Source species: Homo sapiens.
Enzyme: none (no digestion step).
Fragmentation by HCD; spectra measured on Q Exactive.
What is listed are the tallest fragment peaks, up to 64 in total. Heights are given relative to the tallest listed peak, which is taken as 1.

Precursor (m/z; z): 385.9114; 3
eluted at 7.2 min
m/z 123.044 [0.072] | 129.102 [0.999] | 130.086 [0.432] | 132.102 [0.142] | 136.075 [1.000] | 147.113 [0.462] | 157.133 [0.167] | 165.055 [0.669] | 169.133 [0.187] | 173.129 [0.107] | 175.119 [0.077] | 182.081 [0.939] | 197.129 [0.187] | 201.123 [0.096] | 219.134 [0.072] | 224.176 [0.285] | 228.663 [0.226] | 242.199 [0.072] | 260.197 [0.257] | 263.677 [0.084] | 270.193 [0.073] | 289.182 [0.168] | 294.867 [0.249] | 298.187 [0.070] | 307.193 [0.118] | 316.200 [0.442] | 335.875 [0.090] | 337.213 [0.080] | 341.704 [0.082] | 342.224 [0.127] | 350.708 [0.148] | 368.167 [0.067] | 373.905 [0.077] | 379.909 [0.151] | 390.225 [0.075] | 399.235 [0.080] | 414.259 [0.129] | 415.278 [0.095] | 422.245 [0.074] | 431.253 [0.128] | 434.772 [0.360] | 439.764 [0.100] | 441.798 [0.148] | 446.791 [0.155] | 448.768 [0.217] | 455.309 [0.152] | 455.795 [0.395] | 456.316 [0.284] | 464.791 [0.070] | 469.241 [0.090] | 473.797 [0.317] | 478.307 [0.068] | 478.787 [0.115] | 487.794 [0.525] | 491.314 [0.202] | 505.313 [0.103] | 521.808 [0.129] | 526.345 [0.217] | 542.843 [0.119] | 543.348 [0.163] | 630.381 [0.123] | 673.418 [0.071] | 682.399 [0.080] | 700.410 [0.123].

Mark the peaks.
ion	m/z
y1-H2O	129.102
y1-NH3	130.086
y1	147.113
a2	157.133
y4++	228.663
y2	260.197
b5++	263.677
b6-H2O++	298.187
b6++	307.193
b7-H2O++	341.704
internal RGK	342.224
b7++	350.708
parent-H2O+++	379.909
b8-H2O++	390.225
b8++	399.235
b9-H2O++	439.764
b9++	448.768
internal LRGK	455.309
y4	456.316
b10++	505.313
b5	526.345
y10++	542.843
y5	543.348
y6	630.381
b7-H2O	682.399
b7	700.410

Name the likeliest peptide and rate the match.
ALRGKSSPVLK 99%

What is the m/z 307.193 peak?
m/z 307.193 is b6++: the first 6 residues (ALRGKS), charge 2+.

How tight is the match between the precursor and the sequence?
Compared with the calculated m/z (385.9118), the error amounts to -1.0 ppm.

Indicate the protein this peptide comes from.
Zinc finger CCCH domain-containing protein 3 (ZC3H3, Q8IXZ2), residues 481 to 491.